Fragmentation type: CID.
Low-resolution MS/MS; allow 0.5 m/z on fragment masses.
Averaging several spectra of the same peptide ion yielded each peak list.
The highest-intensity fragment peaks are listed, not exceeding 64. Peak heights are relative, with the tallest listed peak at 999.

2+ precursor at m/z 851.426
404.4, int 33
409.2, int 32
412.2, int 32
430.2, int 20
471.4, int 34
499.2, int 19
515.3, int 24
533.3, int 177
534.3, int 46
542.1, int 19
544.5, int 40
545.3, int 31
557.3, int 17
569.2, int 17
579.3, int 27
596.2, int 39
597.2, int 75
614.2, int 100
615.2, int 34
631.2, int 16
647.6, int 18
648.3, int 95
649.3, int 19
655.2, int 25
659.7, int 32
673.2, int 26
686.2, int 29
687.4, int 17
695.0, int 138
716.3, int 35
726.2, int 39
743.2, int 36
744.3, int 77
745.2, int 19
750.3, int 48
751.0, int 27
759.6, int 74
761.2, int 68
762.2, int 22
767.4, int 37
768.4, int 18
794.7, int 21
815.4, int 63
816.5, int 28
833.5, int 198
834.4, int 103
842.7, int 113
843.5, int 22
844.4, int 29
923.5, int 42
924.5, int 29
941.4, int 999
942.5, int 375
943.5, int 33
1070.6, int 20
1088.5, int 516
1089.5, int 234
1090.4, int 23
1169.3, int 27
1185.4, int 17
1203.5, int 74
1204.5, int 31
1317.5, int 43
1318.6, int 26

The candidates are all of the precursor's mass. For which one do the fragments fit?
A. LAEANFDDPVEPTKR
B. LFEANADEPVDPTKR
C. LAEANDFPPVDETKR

C; LAEANDFPPVDETKR. For the b and y ions, the match counts are 11 for A, 5 for B and 18 for C.

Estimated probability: 99%
Identified fragments: 533.3: y4 | 648.3: y5 | 844.4: y7 | 941.4: y8 | 1088.5: y9 | 1203.5: y10 | 1317.5: y11 | 695.0: y12++ | 499.2: b5 | 614.2: b6 | 761.2: b7 | 515.3: y4-H2O | 923.5: y8-H2O | 596.2: b6-H2O | 597.2: b6-NH3 | 743.2: b7-H2O | 744.3: b7-NH3 | 534.3: y4 isotope | 615.2: b6 isotope | 649.3: y5 isotope | 745.2: b7-NH3 isotope | 762.2: b7 isotope | 924.5: y8-H2O isotope | 942.5: y8 isotope | 1089.5: y9 isotope | 1204.5: y10 isotope | 1318.6: y11 isotope